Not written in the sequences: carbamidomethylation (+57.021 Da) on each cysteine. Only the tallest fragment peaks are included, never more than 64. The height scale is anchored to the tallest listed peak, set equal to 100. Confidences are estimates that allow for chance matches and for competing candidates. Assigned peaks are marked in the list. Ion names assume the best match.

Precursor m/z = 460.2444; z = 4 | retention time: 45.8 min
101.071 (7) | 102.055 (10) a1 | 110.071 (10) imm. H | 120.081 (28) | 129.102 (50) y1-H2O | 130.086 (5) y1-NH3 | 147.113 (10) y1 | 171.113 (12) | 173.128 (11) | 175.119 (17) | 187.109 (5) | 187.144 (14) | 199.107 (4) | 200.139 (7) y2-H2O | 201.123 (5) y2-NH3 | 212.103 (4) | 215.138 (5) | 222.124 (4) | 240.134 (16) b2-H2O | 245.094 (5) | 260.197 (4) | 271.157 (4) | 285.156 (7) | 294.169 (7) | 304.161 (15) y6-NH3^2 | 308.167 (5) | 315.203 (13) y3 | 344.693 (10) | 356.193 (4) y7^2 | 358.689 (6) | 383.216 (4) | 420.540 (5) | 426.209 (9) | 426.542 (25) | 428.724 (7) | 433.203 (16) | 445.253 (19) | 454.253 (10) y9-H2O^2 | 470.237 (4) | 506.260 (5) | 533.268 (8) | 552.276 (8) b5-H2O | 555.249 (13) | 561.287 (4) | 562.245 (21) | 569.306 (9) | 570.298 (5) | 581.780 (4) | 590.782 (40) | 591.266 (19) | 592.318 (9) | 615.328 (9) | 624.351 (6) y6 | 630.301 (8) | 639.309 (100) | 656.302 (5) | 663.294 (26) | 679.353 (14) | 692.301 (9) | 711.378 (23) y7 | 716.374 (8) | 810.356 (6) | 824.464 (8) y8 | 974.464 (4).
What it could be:
#1 EKPNTPM[Oxidation]VTLSTAHPAK (0.90)
Modifications: oxidation on M7
Chemical formula: C79H132N22O26S
Intensity explained: 26%
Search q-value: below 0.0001
Observed mass: 1836.948 Da
Looks chimeric with: TPDRVFTEEER (3+), giving y1 175.119, b2 199.107, y3 433.203, b4 470.237, y4 562.245, b5 569.306, y5 663.294, b6 716.374

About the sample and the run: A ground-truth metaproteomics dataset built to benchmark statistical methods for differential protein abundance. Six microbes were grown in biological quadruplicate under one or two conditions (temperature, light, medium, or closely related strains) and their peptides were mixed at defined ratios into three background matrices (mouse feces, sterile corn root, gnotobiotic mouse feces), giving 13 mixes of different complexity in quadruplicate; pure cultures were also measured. The protease used was trypsin. Recorded with HCD fragmentation (instrument: Orbitrap Exploris 480).